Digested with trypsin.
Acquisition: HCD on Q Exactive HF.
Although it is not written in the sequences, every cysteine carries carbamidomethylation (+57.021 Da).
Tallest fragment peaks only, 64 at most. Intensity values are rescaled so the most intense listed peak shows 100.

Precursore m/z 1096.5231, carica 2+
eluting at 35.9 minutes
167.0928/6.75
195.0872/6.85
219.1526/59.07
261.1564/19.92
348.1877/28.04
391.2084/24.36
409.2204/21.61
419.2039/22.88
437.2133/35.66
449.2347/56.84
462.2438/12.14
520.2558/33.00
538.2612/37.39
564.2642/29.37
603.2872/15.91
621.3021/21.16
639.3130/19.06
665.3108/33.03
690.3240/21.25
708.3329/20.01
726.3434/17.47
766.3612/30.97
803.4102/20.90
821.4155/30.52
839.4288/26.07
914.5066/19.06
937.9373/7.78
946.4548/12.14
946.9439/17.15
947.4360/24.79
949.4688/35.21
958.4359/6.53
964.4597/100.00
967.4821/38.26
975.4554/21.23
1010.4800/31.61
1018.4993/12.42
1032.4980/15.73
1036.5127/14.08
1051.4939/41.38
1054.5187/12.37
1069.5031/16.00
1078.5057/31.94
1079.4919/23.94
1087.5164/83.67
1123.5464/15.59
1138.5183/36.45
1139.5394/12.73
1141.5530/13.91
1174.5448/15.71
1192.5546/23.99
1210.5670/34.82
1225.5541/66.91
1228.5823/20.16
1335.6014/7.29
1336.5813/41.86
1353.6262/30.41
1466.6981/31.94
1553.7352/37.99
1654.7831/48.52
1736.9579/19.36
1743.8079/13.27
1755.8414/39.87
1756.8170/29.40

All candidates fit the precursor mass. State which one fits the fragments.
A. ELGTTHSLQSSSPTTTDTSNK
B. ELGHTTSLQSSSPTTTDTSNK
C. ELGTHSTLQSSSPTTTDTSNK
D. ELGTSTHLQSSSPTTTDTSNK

B, i.e. ELGHTTSLQSSSPTTTDTSNK. Tally of matched b and y ions: 23 for A, 27 for B, 23 for C and 21 for D.

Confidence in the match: confident
Labelled peaks:
167.0928: GH-CO internal
195.0872: GH internal
261.1564: y2
348.1877: y3
409.2204: a4
419.2039: b4-H2O
437.2133: b4
449.2347: y4
520.2558: b5-H2O
538.2612: b5
564.2642: y5
621.3021: b6-H2O
639.3130: b6
665.3108: y6
708.3329: b7-H2O
726.3434: b7
766.3612: y7
821.4155: b8-H2O
839.4288: b8
937.9373: y18-H2O^2+
946.4548: y9-H2O
946.9439: y18^2+
947.4360: y9-NH3
949.4688: b9-H2O
964.4597: y9
967.4821: b9
975.4554: y19^2+
1036.5127: b10-H2O
1051.4939: y10
1054.5187: b10
1087.5164: precursor-H2O^2+
1123.5464: b11-H2O
1138.5183: y11
1141.5530: b11
1210.5670: b12-H2O
1225.5541: y12
1228.5823: b12
1335.6014: y13-H2O
1336.5813: y13-NH3
1353.6262: y13
1466.6981: y14
1553.7352: y15
1654.7831: y16
1743.8079: b17
1755.8414: y17